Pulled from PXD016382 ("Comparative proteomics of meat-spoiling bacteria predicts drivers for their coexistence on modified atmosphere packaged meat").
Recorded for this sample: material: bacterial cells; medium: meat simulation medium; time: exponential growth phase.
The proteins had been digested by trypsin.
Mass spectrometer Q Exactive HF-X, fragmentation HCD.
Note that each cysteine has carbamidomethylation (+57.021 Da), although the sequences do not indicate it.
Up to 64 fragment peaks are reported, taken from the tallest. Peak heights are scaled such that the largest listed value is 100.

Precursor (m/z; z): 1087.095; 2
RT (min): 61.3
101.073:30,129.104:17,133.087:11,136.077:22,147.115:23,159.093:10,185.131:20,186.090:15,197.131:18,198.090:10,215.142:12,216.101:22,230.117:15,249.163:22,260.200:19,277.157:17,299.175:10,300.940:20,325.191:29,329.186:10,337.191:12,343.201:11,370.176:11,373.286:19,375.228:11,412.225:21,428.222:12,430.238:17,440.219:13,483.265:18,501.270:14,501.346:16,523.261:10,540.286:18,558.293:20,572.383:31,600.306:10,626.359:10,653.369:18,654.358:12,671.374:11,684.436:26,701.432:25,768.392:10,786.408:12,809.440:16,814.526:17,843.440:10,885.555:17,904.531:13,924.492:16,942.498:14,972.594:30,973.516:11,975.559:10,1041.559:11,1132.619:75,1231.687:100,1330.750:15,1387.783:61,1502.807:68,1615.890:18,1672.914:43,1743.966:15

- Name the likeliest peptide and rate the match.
  LTQSAGLDGVVCSALEAQLIK (99%)

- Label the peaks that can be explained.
  imm Q = 101.073 | y1-H2O = 129.104 | y1 = 147.115 | internal AL = 185.131 | b2-H2O = 197.131 | internal QS-H2O = 198.090 | b2 = 215.142 | internal QS = 216.101 | internal TQ = 230.117 | y2 = 260.200 | b3-H2O = 325.191 | internal SAGL = 329.186 | b3 = 343.201 | y3 = 373.286 | b4-H2O = 412.225 | b4 = 430.238 | b5-H2O = 483.265 | b5 = 501.270 | y4 = 501.346 | b6-H2O = 540.286 | b6 = 558.293 | y5 = 572.383 | b7-H2O = 653.369 | b7-NH3 = 654.358 | b7 = 671.374 | y6 = 701.432 | b8-H2O = 768.392 | b8 = 786.408 | b9 = 843.440 | y8 = 885.555 | b10-H2O = 924.492 | b10 = 942.498 | y9 = 972.594 | b11 = 1041.559 | y10 = 1132.619 | y11 = 1231.687 | y12 = 1330.750 | y13 = 1387.783 | y14 = 1502.807 | y15 = 1615.890 | y16 = 1672.914 | y17 = 1743.966

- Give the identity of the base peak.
  mz=1231.687; ion=y11; description=the last 11 residues (VCSALEAQLIK), charge 1+